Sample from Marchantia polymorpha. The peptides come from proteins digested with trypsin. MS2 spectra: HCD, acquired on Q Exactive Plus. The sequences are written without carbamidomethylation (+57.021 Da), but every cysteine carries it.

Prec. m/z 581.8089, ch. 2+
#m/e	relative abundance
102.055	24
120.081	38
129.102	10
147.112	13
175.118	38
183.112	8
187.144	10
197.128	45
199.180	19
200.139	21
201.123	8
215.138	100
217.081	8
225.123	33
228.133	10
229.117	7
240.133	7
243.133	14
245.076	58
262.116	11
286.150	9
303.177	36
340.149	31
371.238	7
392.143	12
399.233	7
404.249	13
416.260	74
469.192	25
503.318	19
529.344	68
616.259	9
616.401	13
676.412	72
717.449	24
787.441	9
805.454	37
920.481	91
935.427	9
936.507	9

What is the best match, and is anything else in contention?
ELDEFLLQR - secure, 99%

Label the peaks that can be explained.
- a(1), 102.055
- imm F, 120.081
- y(1), 175.118
- internal LD-CO, 201.123
- a(2), 215.138
- internal DE-CO, 217.081
- b(2)-H2O, 225.123
- internal LD, 229.117
- b(2), 243.133
- internal DE, 245.076
- y(2)-NH3, 286.150
- y(2), 303.177
- b(3)-H2O, 340.149
- internal DEF, 392.143
- y(3)-NH3, 399.233
- y(3), 416.260
- b(4)-H2O, 469.192
- y(4), 529.344
- b(5)-H2O, 616.259
- y(5), 676.412
- y(6)-H2O, 787.441
- y(6), 805.454
- y(7), 920.481
Further peaks fit a co-eluting peptide: FNTAMSSGDITLVGTVK (3+), giving y(1) 147.112, b(2) 262.116, y(4) 404.249, y(5) 503.318, y(6) 616.401, y(7) 717.449